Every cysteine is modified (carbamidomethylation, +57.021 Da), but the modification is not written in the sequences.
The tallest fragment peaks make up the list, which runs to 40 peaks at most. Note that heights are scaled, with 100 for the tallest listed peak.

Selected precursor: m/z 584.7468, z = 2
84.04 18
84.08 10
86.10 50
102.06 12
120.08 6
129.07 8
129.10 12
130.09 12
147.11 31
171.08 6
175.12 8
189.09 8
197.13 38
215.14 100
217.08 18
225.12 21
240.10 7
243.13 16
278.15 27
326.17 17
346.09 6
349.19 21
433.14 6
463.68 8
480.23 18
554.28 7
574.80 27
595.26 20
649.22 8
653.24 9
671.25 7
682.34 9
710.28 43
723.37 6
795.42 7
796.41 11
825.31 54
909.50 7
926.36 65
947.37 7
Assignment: ELTDDDMAMK, secure, 99%
Modified residues: none; Chemical formula: C46H77N11O20S2; Explained intensity: 78%; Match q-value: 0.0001; Measured neutral mass: 1167.479 Da
Ion assignments: immonium E-H2O (84.04), immonium K-NH3 (84.08), immonium L/I (86.10), a1 (102.06), y1-H2O (129.10), y1-NH3 (130.09), y1 (147.11), int TD-CO (189.09), a2 (215.14), int TD (217.08), b2-H2O (225.12), b2 (243.13), y2 (278.15), b3-H2O (326.17), int DDD (346.09), y3 (349.19), int DDMA (433.14), y8²⁺ (463.68), y4 (480.23), y5 (595.26), b6-H2O (671.25), y6 (710.28), y7 (825.31), y8 (926.36)

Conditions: The sample under study is from Nezara viridula. Sample conditions: material: salivary glands; sex and stage: mature female; extract: soluble protein extract, trypsin digest. Proteins were digested with trypsin. Spectrometer: Q Exactive Plus.